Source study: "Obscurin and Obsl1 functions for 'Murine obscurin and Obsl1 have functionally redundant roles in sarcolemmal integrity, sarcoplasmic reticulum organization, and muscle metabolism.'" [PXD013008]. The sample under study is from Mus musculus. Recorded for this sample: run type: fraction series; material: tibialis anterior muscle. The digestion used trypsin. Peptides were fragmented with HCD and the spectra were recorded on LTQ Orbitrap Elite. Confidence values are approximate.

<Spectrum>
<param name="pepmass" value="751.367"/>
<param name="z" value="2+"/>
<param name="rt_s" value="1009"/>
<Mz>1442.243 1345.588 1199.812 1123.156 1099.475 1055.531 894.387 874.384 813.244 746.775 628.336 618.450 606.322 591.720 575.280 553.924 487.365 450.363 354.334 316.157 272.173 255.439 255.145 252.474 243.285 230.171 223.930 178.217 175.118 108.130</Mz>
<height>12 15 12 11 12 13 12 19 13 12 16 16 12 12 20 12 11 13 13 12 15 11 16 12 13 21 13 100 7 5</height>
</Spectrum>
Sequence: [+229.1629]-GC[+57.0215]QPSDIENPR - 0.99
Formula: C58[13C]4H101N18[15N]O22S
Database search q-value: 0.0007
Protein match: Integrin beta-1 (Itgb1, P09055)
Location: 74-84
Species: Mus musculus
Ion assignments:
  175.118 y1
  230.171 whole tag
  255.145 y2-NH3
  272.173 y2
  575.280 b3
  628.336 y5
  874.384 b6
  1055.531 y9
  1099.475 b8-NH3